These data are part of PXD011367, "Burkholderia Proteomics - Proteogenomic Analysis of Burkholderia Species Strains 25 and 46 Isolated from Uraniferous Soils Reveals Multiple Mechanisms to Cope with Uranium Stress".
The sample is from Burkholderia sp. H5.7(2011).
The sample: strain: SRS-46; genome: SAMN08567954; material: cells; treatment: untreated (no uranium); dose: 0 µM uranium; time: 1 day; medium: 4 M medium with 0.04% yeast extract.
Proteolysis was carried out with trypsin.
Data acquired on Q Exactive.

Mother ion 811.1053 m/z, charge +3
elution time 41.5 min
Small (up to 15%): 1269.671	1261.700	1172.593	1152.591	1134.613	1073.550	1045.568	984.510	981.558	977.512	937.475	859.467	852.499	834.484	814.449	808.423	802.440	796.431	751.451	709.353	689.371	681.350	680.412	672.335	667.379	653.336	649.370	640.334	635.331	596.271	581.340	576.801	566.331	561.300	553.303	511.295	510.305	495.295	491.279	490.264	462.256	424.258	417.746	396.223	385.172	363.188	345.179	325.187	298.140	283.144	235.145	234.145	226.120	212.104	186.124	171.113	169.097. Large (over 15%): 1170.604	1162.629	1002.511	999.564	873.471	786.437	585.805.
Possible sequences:
- GKPQVAVATFYVPAESPNIVESK | 99%
Calculated monoisotopic mass: 2430.2795 Da | Share of listed intensity explained: 84% | Neutral mass: 2430.294 Da
Peak annotations:
234.145,y2
363.188,y3
462.256,y4
786.437,y7
873.471,y8
1002.511,y9
1073.550,y10
1170.604,y11
585.805,y11²⁺
1269.671,y12
186.124,b2
510.305,b5
581.340,b6
680.412,b7
751.451,b8
852.499,b9
999.564,b10
1162.629,b11
1261.700,b12
345.179,y3-H2O
984.510,y9-H2O
1152.591,y11-H2O
576.801,y11-H2O²⁺
169.097,b2-NH3
834.484,b9-H2O
417.746,b9-H2O²⁺
981.558,b10-H2O
491.279,b10-H2O²⁺
171.113,int(VA)
212.104,int(PN)
226.120,int(PQ)
298.140,int(PAE)
325.187,int(PQV)
385.172,int(PAES)
396.223,int(PQVA)
424.258,int(PNIV)
495.295,int(PQVAV)
553.303,int(PNIVE)
566.331,int(PQVAVA)
596.271,int(PAESPN)
640.334,int(PNIVES)